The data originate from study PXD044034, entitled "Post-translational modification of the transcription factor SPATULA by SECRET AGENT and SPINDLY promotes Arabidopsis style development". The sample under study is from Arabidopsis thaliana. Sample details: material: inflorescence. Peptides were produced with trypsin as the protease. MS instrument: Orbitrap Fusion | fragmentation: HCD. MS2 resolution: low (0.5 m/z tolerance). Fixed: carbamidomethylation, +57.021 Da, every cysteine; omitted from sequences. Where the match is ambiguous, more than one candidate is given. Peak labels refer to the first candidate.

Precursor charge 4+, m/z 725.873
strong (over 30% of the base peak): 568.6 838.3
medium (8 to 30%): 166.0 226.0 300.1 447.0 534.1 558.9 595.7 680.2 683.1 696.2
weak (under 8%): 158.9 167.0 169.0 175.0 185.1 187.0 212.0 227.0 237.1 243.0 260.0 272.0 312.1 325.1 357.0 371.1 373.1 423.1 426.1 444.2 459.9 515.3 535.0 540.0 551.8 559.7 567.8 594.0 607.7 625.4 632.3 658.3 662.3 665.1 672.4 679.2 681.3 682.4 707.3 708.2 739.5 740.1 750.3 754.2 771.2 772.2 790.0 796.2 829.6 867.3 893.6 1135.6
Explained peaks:
m/z 175.0: y1
m/z 166.0: y2++
m/z 1135.6: y10
m/z 568.6: y10++
m/z 682.4: y12++
m/z 838.3: y15++
m/z 558.9: y15+++
m/z 683.1: b5
m/z 796.2: b6
m/z 867.3: b7
m/z 595.7: y16-H2O+++
m/z 696.2: y19-H2O+++
m/z 371.1: b3-H2O
m/z 534.1: b4-H2O
m/z 665.1: b5-H2O
Top candidate: EMQYMIAVMQPVDIDPATVPKPNRR at M+1
Est. probability: 99%
Elemental formula: C126H207N35O37S3 | Matched intensity: 49% | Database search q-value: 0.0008